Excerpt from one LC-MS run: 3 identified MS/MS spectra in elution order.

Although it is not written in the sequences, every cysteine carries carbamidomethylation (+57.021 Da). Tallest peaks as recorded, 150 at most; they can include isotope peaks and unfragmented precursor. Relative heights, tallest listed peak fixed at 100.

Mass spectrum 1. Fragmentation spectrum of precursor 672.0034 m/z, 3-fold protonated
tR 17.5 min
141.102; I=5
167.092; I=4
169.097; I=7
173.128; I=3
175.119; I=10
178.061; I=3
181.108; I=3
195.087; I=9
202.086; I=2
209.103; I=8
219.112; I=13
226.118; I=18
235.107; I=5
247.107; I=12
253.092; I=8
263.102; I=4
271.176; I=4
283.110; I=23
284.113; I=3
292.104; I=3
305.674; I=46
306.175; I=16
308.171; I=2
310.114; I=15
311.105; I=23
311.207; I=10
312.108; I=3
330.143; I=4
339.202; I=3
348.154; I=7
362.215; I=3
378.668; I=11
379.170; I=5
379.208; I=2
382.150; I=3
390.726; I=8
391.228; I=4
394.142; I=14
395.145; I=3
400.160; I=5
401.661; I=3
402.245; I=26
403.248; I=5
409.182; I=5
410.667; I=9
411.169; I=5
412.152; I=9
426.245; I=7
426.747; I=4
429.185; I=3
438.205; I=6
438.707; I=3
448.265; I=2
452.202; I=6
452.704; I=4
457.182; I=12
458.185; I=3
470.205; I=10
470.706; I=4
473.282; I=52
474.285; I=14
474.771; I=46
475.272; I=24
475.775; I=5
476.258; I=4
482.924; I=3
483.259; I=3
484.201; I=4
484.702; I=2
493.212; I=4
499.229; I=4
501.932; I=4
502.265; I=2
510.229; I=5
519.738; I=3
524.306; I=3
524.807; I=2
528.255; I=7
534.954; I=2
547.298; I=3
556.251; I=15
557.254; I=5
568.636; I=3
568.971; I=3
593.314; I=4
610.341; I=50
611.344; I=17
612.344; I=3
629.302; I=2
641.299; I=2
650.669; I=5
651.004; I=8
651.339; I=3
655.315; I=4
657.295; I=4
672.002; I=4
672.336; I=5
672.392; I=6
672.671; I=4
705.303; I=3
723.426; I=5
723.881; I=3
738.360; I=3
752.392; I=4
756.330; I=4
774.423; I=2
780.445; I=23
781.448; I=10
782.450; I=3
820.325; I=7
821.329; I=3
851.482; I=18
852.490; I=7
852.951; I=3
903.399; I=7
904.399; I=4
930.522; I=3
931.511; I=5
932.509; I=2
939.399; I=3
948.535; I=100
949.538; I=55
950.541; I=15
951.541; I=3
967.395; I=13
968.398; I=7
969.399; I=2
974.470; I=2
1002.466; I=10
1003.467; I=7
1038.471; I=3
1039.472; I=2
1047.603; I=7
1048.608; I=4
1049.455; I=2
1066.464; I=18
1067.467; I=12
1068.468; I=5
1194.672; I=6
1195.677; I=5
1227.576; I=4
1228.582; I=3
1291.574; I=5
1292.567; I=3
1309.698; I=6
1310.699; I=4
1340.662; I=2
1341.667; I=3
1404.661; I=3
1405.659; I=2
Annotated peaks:
* 175.12 = y1
* 402.25 = y4
* 473.28 = y5
* 610.34 = y6
* 305.67 = y6²⁺
* 723.43 = y7
* 362.22 = y7²⁺
* 780.45 = y8
* 390.73 = y8²⁺
* 851.48 = y9
* 426.25 = y9²⁺
* 948.54 = y10
* 474.77 = y10²⁺
* 1047.60 = y11
* 524.31 = y11²⁺
* 1194.67 = y12
* 1309.70 = y13
* 723.88 = y14²⁺
* 752.39 = y15²⁺
* 534.95 = y16³⁺
* 568.64 = y17³⁺
* 311.11 = b2
* 412.15 = b3
* 705.30 = b6
* 820.33 = b7
* 410.67 = b7²⁺
* 967.40 = b8
* 484.20 = b8²⁺
* 1066.46 = b9
* 1291.57 = b12
* 1404.66 = b13
* 271.18 = y2-NH3
* 593.31 = y6-NH3
* 931.51 = y10-NH3
* 247.11 = b2-CH4SO
* 348.15 = b3-CH4SO
* 394.14 = b3-H2O
* 493.21 = b4-H2O
* 641.30 = b6-CH4SO
* 756.33 = b7-CH4SO
* 401.66 = b7-H2O²⁺
* 903.40 = b8-CH4SO
* 1002.47 = b9-CH4SO
* 1227.58 = b12-CH4SO
* 1340.66 = b13-CH4SO
* 283.11 = a2
* 939.40 = a8
* 1038.47 = a9
* 650.67 = parent-CH4SO³⁺
* 672.00 = parent³⁺
* 141.10 = internal PA-CO
* 167.09 = internal GH-CO
* 169.10 = internal PA
* 181.11 = internal HA-CO
* 195.09 = internal GH
* 209.10 = internal HA
* 226.12 = internal PAG
* 235.11 = internal DF-CO
* 253.09 = internal HD
* 263.10 = internal DF
* 308.17 = internal GIH
* 310.11 = internal GHD
* 339.20 = internal PAGI
* 379.21 = internal AGIH
* 400.16 = internal HDF
* 409.18 = internal VGHD
* 457.18 = internal GHDF
* 476.26 = internal PAGIH
* 499.23 = internal HDFV
* 547.30 = internal PAGIHA
* 284.11 = a2+i
* 306.18 = y6²⁺+i
* 312.11 = b2+i
* 391.23 = y8²⁺+i
* 395.15 = b3-H2O+i
* 403.25 = y4+i
* 411.17 = b7²⁺+i
* 426.75 = y9²⁺+i
* 458.19 = internal GHDF+i
* 474.29 = y5+i
* 475.27 = y10²⁺+i
* 475.78 = y10²⁺+2i
* 484.70 = b8²⁺+i
* 524.81 = y11²⁺+i
* 568.97 = y17³⁺+i
* 611.34 = y6+i
* 612.34 = y6+2i
* 651.00 = parent-CH4SO³⁺+i
* 651.34 = parent-CH4SO³⁺+2i
* 672.34 = parent³⁺+i
* 672.67 = parent³⁺+2i
* 781.45 = y8+i
* 782.45 = y8+2i
* 821.33 = b7+i
* 852.49 = y9+i
* 904.40 = b8-CH4SO+i
* 932.51 = y10-NH3+i
* 949.54 = y10+i
* 950.54 = y10+2i
* 951.54 = y10+3i
* 968.40 = b8+i
* 969.40 = b8+2i
* 1003.47 = b9-CH4SO+i
* 1039.47 = a9+i
* 1048.61 = y11+i
* 1067.47 = b9+i
* 1068.47 = b9+2i
* 1195.68 = y12+i
* 1228.58 = b12-CH4SO+i
* 1292.57 = b12+i
* 1310.70 = y13+i
* 1341.67 = b13-CH4SO+i
* 1405.66 = b13+i
Interpretation: M[Oxidation]YTVGHDFVPAGIHAGGLR
Confidence: 99%
Calculated monoisotopic mass: 2012.9891 Da
Bond coverage: 15 of 18
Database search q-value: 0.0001
Protein: Tryptophan synthase beta chain (trpB, A3DER4)
Protein's organism: Acetivibrio thermocellus
Neutral mass: 2012.988 Da

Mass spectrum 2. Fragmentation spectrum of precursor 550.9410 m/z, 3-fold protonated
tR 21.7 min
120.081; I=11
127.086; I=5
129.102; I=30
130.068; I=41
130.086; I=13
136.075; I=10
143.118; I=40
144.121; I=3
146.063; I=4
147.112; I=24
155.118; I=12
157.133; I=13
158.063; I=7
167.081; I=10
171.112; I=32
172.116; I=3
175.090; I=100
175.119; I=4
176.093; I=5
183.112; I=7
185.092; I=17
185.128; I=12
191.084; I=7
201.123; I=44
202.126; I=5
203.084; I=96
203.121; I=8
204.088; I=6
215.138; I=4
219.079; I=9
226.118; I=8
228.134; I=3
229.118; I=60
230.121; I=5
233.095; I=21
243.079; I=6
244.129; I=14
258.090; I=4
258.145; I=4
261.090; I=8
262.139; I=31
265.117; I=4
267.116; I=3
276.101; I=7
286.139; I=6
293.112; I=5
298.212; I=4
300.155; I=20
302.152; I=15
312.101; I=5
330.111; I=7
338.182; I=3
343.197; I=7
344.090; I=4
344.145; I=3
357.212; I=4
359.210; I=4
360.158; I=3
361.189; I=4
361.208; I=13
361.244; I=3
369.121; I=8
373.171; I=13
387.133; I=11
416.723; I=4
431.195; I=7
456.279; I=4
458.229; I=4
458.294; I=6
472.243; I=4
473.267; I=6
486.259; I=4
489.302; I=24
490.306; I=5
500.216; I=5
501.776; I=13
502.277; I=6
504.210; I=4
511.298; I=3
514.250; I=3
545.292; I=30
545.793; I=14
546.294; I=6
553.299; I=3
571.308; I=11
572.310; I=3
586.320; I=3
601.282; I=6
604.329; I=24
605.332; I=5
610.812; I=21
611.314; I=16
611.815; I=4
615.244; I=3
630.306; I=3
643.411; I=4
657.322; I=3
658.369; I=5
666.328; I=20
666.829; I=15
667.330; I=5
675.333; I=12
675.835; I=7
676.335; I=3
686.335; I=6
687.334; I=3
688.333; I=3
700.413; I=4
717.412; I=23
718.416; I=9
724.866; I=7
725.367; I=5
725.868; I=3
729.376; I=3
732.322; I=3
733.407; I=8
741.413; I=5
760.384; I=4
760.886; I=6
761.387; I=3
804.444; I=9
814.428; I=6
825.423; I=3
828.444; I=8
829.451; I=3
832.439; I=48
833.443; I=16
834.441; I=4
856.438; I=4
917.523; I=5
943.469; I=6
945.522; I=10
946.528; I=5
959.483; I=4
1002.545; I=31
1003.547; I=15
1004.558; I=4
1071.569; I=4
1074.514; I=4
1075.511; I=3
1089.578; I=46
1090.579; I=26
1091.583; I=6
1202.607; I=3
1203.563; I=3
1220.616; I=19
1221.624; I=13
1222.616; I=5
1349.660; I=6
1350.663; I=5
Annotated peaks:
* 147.11 = y1
* 262.14 = y2
* 361.21 = y3
* 489.30 = y4
* 604.33 = y5
* 717.41 = y6
* 359.21 = y6²⁺
* 832.44 = y7
* 416.72 = y7²⁺
* 945.52 = y8
* 473.27 = y8²⁺
* 1002.55 = y9
* 501.78 = y9²⁺
* 1089.58 = y10
* 545.29 = y10²⁺
* 1220.62 = y11
* 610.81 = y11²⁺
* 1349.66 = y12
* 675.33 = y12²⁺
* 724.87 = y13²⁺
* 760.38 = y14²⁺
* 203.08 = b2
* 302.15 = b3
* 431.20 = b4
* 129.10 = y1-H2O
* 130.09 = y1-NH3
* 244.13 = y2-H2O
* 343.20 = y3-H2O
* 586.32 = y5-H2O
* 814.43 = y7-H2O
* 1071.57 = y10-H2O
* 1202.61 = y11-H2O
* 666.33 = y12-H2O²⁺
* 686.34 = b13-H2O²⁺
* 175.09 = a2
* 143.12 = internal AV-CO
* 171.11 = internal AV
* 191.08 = internal MS-CO
* 201.12 = internal VE-CO
* 219.08 = internal MS
* 229.12 = internal VE
* 233.10 = internal EM-CO
* 243.08 = internal EM-H2O
* 258.09 = internal MSG-H2O
* 258.15 = internal SGL
* 261.09 = internal EM
* 276.10 = internal MSG
* 286.14 = internal GLD
* 300.16 = internal AVE
* 344.15 = internal DLD
* 357.21 = internal LDK
* 360.16 = internal VEM
* 373.17 = internal SGLD
* 456.28 = internal LDKV
* 144.12 = internal AV-CO+i
* 172.12 = internal AV+i
* 176.09 = a2+i
* 202.13 = internal VE-CO+i
* 204.09 = b2+i
* 230.12 = internal VE+i
* 490.31 = y4+i
* 502.28 = y9²⁺+i
* 545.79 = y10²⁺+i
* 546.29 = y10²⁺+2i
* 605.33 = y5+i
* 611.31 = y11²⁺+i
* 611.82 = y11²⁺+2i
* 666.83 = y12-H2O²⁺+i
* 667.33 = y12-H2O²⁺+2i
* 675.84 = y12²⁺+i
* 676.34 = y12²⁺+2i
* 718.42 = y6+i
* 725.37 = y13²⁺+i
* 725.87 = y13²⁺+2i
* 760.89 = y14²⁺+i
* 761.39 = y14²⁺+2i
* 833.44 = y7+i
* 834.44 = y7+2i
* 946.53 = y8+i
* 1003.55 = y9+i
* 1004.56 = y9+2i
* 1090.58 = y10+i
* 1091.58 = y10+2i
* 1221.62 = y11+i
* 1350.66 = y12+i
Interpretation: MAVEMSGLDLDKVDK
Confidence: 99%
Calculated monoisotopic mass: 1649.8004 Da
Bond coverage: 14 of 14
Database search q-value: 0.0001
Protein: 3-oxoacyl-[acyl-carrier-protein] synthase 2 (Cthe_0932, A3DDY7)
Protein's organism: Acetivibrio thermocellus
Neutral mass: 1649.801 Da

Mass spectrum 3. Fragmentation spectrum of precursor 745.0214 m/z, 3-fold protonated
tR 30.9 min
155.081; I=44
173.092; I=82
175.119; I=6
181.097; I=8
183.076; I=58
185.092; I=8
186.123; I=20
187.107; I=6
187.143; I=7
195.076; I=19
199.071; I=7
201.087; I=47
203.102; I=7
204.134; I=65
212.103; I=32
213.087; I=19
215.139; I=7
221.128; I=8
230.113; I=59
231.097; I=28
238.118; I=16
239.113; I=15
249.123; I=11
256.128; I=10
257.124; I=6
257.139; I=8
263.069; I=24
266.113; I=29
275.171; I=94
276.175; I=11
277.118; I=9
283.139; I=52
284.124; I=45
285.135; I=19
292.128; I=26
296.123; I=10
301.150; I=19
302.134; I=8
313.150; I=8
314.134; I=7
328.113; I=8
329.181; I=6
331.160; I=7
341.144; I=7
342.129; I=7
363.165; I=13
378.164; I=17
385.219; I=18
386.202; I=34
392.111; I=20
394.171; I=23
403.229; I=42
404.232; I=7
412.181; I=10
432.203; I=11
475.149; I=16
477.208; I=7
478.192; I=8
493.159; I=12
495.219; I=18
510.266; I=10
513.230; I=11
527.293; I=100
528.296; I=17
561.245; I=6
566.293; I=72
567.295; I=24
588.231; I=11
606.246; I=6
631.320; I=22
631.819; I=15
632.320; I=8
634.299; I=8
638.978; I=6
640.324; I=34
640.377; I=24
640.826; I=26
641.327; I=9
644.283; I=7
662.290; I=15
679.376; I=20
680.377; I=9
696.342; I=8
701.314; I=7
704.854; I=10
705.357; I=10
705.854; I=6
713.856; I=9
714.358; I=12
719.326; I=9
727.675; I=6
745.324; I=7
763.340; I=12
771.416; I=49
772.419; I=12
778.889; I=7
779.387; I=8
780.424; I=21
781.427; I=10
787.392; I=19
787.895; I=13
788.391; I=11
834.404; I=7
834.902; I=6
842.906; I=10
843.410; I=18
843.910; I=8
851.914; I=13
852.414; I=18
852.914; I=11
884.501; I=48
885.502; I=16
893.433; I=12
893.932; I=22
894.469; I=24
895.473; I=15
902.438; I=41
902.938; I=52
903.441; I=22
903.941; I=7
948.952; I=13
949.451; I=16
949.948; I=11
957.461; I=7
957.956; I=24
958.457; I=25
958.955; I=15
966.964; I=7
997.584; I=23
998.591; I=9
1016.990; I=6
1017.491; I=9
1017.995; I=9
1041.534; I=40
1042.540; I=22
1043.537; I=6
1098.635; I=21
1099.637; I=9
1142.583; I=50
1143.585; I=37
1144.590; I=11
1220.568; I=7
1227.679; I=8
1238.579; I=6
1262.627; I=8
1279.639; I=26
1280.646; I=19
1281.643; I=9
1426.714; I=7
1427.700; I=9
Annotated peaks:
* 204.13 = y2
* 275.17 = y3
* 403.23 = y4
* 566.29 = y5
* 679.38 = y6
* 780.42 = y7
* 894.47 = y8
* 1041.53 = y9
* 1142.58 = y10
* 1279.64 = y11
* 640.32 = y11²⁺
* 1426.71 = y12
* 713.86 = y12²⁺
* 787.39 = y13²⁺
* 851.91 = y14²⁺
* 902.44 = y15²⁺
* 1016.99 = y17²⁺
* 201.09 = b2
* 302.13 = b3
* 186.12 = y2-H2O
* 187.11 = y2-NH3
* 385.22 = y4-H2O
* 386.20 = y4-NH3
* 631.32 = y11-H2O²⁺
* 704.85 = y12-H2O²⁺
* 842.91 = y14-H2O²⁺
* 893.43 = y15-H2O²⁺
* 893.93 = y15-NH3²⁺
* 957.46 = y16-H2O²⁺
* 957.96 = y16-NH3²⁺
* 183.08 = b2-H2O
* 284.12 = b3-H2O
* 412.18 = b4-H2O
* 513.23 = b5-H2O
* 173.09 = a2
* 187.14 = internal TL-CO
* 203.10 = internal TE-CO
* 212.10 = internal TQ-H2O
* 213.09 = internal TE-H2O
* 215.14 = internal TL
* 221.13 = internal TF-CO
* 230.11 = internal TQ
* 231.10 = internal TE
* 239.11 = internal HT
* 249.12 = internal TF
* 257.12 = internal QAG
* 257.14 = internal FH-CO
* 277.12 = internal EF
* 283.14 = internal ATQ-H2O
* 285.14 = internal FH
* 292.13 = internal YQ
* 301.15 = internal ATQ
* 313.15 = internal TQT-H2O
* 329.18 = internal NTL
* 331.16 = internal TQT
* 363.17 = internal TFN
* 378.16 = internal TEF
* 432.20 = internal FFH
* 561.25 = internal EFFH
* 276.18 = y3+i
* 404.23 = y4+i
* 567.30 = y5+i
* 631.82 = y11-H2O²⁺+i
* 632.32 = y11-H2O²⁺+2i
* 640.83 = y11²⁺+i
* 641.33 = y11²⁺+2i
* 680.38 = y6+i
* 705.36 = y12-H2O²⁺+i
* 705.85 = y12-H2O²⁺+2i
* 714.36 = y12²⁺+i
* 781.43 = y7+i
* 787.90 = y13²⁺+i
* 788.39 = y13²⁺+2i
* 843.41 = y14-H2O²⁺+i
* 843.91 = y14-H2O²⁺+2i
* 852.41 = y14²⁺+i
* 852.91 = y14²⁺+2i
* 895.47 = y8+i
* 902.94 = y15²⁺+i
* 903.44 = y15²⁺+2i
* 903.94 = y15²⁺+3i
* 958.46 = y16-NH3²⁺+i
* 958.96 = y16-NH3²⁺+2i
* 1017.49 = y17²⁺+i
* 1018.00 = y17²⁺+2i
* 1042.54 = y9+i
* 1043.54 = y9+2i
* 1143.59 = y10+i
* 1144.59 = y10+2i
* 1280.65 = y11+i
* 1281.64 = y11+2i
Interpretation: EATQTEFFHTFNTLYQAGK
Confidence: 99%
Calculated monoisotopic mass: 2232.0487 Da
Bond coverage: 16 of 18
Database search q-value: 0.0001
Protein: Chromosomal replication initiator protein DnaA (dnaA, B5Y6N7)
Protein's organism: Coprothermobacter proteolyticus
Neutral mass: 2232.042 Da
Likely also present: M[Oxidation]DETLLMIPGPTR, 2+, precursor 745.37. Ions: y1 175.12, b2 263.07, b3 392.11, b4 493.16, y5 527.29, b5 606.25, y6 640.38, b6 719.33, y7 771.42, y8 884.50, y9 997.58, y10 1098.64, y11 1227.68

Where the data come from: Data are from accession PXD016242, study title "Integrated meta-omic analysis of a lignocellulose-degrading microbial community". Digestion: trypsin. The peptide ions were fragmented by HCD; the mass spectrometer was Q Exactive.